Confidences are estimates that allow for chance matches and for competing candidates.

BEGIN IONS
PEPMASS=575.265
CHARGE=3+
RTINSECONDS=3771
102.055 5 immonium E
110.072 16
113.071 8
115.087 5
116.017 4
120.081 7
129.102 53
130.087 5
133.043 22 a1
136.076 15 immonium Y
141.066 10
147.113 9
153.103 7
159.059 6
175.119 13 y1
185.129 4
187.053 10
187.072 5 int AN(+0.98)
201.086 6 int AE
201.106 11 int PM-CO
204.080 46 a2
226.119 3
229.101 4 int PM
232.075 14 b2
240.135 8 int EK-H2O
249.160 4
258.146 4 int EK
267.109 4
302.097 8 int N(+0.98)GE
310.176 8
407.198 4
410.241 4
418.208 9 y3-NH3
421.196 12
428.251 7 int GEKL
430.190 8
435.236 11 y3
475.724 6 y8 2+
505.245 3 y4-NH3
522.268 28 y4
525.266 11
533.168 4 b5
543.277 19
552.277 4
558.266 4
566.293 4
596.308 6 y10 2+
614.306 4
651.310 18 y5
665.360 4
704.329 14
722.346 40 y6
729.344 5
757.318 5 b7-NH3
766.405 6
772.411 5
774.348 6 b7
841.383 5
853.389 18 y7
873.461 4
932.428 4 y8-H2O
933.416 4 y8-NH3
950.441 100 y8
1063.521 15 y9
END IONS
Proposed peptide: C(+57.02)AN(+0.98)GEKLPMAESPYR
Posterior probability: 0.95
Mods: carbamidomethylation on C1 and deamidation on N3
Chemical formula: C72H114N20O25S2
Theoretical neutral mass: 1722.7705 Da
Share of listed intensity explained: 62%
Protein's organism: Helicobacter cinaedi
Measured neutral mass: 1722.773 Da

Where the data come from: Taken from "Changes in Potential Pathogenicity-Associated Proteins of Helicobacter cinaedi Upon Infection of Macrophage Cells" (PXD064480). The sample under study is from Helicobacter cinaedi CCUG 18818 = ATCC BAA-847. Sample conditions: strain: ATCC BAA-847. The peptides result from digestion with trypsin. Recorded on Q Exactive HF.